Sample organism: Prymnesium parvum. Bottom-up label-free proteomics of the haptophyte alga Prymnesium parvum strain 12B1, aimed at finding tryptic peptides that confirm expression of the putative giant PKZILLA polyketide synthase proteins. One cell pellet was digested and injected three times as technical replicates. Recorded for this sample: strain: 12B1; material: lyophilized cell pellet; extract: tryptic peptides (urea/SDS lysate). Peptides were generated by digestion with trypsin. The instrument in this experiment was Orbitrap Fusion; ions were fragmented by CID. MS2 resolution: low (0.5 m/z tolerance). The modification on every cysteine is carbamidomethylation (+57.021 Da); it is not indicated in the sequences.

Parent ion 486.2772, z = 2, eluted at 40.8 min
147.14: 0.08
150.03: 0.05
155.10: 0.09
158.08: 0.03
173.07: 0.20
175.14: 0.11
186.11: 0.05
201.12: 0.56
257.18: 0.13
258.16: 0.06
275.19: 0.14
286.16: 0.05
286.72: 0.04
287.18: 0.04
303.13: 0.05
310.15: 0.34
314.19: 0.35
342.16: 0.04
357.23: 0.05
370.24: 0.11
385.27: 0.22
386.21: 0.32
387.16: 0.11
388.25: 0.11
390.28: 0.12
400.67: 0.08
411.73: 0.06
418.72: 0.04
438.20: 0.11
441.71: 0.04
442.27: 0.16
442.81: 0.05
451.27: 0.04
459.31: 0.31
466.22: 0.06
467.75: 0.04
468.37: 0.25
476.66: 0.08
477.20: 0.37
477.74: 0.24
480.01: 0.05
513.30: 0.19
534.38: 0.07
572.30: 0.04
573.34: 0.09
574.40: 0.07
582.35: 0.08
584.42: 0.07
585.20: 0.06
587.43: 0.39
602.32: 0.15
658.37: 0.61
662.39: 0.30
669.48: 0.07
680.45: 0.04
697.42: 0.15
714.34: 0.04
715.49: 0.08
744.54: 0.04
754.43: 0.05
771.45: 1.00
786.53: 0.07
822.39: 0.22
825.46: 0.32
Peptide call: AELAQALQK
P(correct): 99%
Close rivals: none close
Elemental formula: C42H74N12O14
Calculated monoisotopic mass: 970.5447 Da
Explained intensity: 61%
Cleavages seen: 7 of 8
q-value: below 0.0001
Neutral mass: 970.540 Da
Peaks accounted for:
y1+: 147.14
a2+: 173.07
b2+: 201.12
y2-H2O+: 257.18
y2+: 275.19
a3+: 286.16
b3+: 314.19
a4+: 357.23
y3-H2O+: 370.24
b4+: 385.27
y7++: 386.21
y3+: 388.25
y4+: 459.31
precursor-H2O++: 477.20
b5+: 513.30
b6+: 584.42
y5+: 587.43
y6+: 658.37
b7-NH3+: 680.45
b7+: 697.42
y7-NH3+: 754.43
y7+: 771.45
b8+: 825.46